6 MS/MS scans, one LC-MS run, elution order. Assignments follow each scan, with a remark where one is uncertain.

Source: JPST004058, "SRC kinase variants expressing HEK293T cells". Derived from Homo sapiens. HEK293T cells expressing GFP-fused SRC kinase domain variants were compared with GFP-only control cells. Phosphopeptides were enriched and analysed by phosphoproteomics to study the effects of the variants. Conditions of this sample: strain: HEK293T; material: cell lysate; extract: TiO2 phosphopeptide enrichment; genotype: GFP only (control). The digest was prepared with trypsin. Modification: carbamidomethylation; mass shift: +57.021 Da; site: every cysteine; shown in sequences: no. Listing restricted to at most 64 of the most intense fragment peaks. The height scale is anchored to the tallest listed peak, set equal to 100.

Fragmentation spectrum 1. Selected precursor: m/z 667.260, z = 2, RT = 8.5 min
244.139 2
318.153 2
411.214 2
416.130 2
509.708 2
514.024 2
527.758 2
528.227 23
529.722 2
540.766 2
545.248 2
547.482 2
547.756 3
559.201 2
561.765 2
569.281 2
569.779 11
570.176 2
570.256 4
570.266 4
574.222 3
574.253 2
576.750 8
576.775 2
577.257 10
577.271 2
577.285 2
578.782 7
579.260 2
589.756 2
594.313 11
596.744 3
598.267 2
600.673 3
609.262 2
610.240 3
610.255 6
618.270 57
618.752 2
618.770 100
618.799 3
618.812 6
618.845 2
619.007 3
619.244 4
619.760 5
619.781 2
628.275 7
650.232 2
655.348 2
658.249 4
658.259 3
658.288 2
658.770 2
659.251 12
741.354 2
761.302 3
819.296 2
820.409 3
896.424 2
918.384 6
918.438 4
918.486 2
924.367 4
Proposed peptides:
  T(ph)PHPSPAHSS(ph)R - possible
  T(ph)PHPSPAHS(ph)SR - unlikely
  T(ph)PHPS(ph)PAHSSR - unlikely
These differ only in where the modification sits.
Protein: Rho family-interacting cell polarization regulator 1 (RIPOR1, Q6ZS17); Residues: 728-738; Organism: Homo sapiens
Peak identities for the leading candidate: p-H3PO4²⁺ (618.270); y9²⁺ (528.227); y10²⁺ M+1 (577.257); y10²⁺ (576.750); y8 (918.384); p-H2O²⁺ (658.249); y5-H2O (619.244); y8-H3PO4 (820.409); internal PSPAHS (577.271); b3 (416.130); y10-H3PO4²⁺ (527.758); b3-H3PO4 (318.153); y2-H3PO4 (244.139)

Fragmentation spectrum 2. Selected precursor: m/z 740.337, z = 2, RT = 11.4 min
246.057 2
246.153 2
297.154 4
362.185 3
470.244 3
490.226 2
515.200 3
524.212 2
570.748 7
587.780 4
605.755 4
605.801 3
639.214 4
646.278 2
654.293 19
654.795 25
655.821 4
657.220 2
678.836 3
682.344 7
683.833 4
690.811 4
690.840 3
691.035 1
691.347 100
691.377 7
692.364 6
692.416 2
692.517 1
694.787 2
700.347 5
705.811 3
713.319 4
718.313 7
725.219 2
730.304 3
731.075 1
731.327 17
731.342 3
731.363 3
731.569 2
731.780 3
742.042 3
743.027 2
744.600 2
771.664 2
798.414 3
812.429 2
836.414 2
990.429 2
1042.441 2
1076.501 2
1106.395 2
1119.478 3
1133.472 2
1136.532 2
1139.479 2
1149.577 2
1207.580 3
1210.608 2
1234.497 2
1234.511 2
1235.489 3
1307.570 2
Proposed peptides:
  ATPAQTPRS(ph)EDAR - probable
  ATPAQT(ph)PRSEDAR - unlikely
These differ only in where the modification sits.
Explained intensity: 60%; Bonds covered: 7 of 12; Protein: DNA replication licensing factor MCM4 (MCM4, P33991); Residues: 18-30; Organism: Homo sapiens
Peak identities for the leading candidate: p-H3PO4²⁺ (691.347); y11²⁺ M+1 (654.795); y11²⁺ (654.293); p-H2O²⁺ (731.327); internal PAQ (297.154); y12-H3PO4²⁺ (655.821); y10²⁺ (605.755); y5-H2O (639.214); b12-H3PO4 (1207.580); b10 (1119.478); b9 (990.429); y4 (490.226); y5 (657.220); b11-H3PO4 (1136.532); y2 (246.153); b11 (1234.511); y11 (1307.570); y9 (1139.479)

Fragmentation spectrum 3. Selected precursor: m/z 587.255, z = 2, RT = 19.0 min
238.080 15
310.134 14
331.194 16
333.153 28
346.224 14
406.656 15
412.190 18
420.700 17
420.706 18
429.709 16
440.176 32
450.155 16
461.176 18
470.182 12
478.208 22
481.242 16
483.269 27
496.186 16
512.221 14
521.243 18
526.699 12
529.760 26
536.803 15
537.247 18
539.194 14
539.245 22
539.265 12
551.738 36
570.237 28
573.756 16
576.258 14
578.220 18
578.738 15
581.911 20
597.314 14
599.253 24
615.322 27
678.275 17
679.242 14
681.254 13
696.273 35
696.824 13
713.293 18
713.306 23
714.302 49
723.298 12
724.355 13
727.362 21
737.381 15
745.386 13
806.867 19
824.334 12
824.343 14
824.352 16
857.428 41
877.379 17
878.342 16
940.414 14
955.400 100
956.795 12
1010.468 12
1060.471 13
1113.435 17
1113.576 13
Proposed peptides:
  AFNQNSS(ph)LGR - probable
  AFNQNS(ph)SLGR - unlikely
These differ only in where the modification sits.
Explained intensity: 29%; Bonds covered: 6 of 9; Protein: Zinc finger protein 8 (ZNF8, P17098); Residues: 349-358; Organism: Homo sapiens
Peak identities for the leading candidate: y8 (955.400); y8-H3PO4 (857.428); y9²⁺ (551.738); y6-NH3 (696.273); b3 (333.153); y6-H3PO4 (615.322); y5 (599.253); y8²⁺ (478.208); y6 (713.293); p-NH3²⁺ (578.738); y4 (512.221); y7-NH3 (824.334)

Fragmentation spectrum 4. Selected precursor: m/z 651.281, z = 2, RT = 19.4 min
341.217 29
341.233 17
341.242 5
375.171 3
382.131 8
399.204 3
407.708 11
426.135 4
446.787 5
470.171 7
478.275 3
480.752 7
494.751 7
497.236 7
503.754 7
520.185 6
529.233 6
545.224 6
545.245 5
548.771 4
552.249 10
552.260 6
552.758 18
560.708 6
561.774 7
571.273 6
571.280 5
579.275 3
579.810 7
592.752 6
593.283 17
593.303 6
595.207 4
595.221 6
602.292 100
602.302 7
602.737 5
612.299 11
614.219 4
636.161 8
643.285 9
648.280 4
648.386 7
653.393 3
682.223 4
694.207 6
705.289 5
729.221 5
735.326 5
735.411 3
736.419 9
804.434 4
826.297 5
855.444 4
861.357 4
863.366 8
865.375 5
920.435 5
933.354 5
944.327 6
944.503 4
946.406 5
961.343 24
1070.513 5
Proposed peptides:
  (pyro)-QSNS(ph)SSGLHPPK - possible
  (pyro)-QSNSS(ph)SGLHPPK - unlikely
  (pyro)-QSNSSS(ph)GLHPPK - unlikely
These differ only in where the modification sits.
Protein: DmX-like protein 1 (DMXL1, Q9Y485); Residues: 1268-1279; Organism: Homo sapiens
Peak identities for the leading candidate: p-H3PO4²⁺ (602.292); y3 (341.217); b9 (961.343); y10²⁺ (552.249); b4-H3PO4 (382.131); b9-H3PO4 (863.366); b6-H2O (636.161); y6 (648.386); b9-NH3 (944.327); b11-H3PO4²⁺ (529.233); y8-H2O (804.434); y7 (735.411); y4 (478.275)

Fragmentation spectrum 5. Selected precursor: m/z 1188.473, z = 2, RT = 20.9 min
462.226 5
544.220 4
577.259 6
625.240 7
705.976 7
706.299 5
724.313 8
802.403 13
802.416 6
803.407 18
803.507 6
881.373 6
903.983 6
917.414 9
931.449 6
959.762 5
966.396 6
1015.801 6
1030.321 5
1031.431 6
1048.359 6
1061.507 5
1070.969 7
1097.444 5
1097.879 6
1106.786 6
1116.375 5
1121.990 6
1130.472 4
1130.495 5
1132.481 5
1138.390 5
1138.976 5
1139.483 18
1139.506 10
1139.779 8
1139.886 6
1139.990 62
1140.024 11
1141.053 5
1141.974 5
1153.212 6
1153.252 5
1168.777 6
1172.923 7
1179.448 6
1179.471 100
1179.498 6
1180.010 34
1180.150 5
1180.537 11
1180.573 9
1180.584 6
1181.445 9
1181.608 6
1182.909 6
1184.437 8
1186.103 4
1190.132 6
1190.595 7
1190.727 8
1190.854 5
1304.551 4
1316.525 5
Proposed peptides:
  EGEEPTVYS(ph)DEEEPKDESAR - likely
  EGEEPTVY(ph)SDEEEPKDESAR - unlikely
  EGEEPT(ph)VYSDEEEPKDESAR - unlikely
These differ only in where the modification sits.
Protein: Membrane-associated progesterone receptor component 1 (PGRMC1, O00264); Residues: 173-192; Organism: Homo sapiens
Peak identities for the leading candidate: p-H2O²⁺ (1179.471); p-H3PO4²⁺ (1139.483); y7 (802.403); y16-H3PO4²⁺ (917.414); b7-H2O (724.313); b6-H2O (625.240); y5 (577.259); y8 (931.449); y16²⁺ (966.396); y4 (462.226); y11 (1304.551)

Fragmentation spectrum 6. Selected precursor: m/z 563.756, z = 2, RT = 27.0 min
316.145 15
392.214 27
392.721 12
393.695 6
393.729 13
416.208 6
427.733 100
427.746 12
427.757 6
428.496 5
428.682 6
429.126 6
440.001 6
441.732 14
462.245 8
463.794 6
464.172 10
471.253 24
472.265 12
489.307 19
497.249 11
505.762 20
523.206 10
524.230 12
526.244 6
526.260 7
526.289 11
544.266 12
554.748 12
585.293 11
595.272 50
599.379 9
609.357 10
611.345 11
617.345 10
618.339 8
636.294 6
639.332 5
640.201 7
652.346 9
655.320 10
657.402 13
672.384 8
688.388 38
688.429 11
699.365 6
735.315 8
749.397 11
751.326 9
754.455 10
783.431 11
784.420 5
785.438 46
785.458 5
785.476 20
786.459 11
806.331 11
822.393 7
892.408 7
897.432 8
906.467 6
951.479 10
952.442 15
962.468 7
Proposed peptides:
  SSS(ph)PAELDLK - confident
Explained intensity: 29%; Bonds covered: 4 of 9; Protein: Ral GTPase-activating protein subunit alpha-2 (RALGAPA2, Q2PPJ7); Residues: 819-828; Organism: Homo sapiens
Peak identities: y8-H3PO4²⁺ (427.733); y7 (785.438); y6 (688.388); y9-H3PO4²⁺ (471.253); y8 (952.442); p-H2O²⁺ (554.748); y5 (617.345); internal PAELDL (639.332)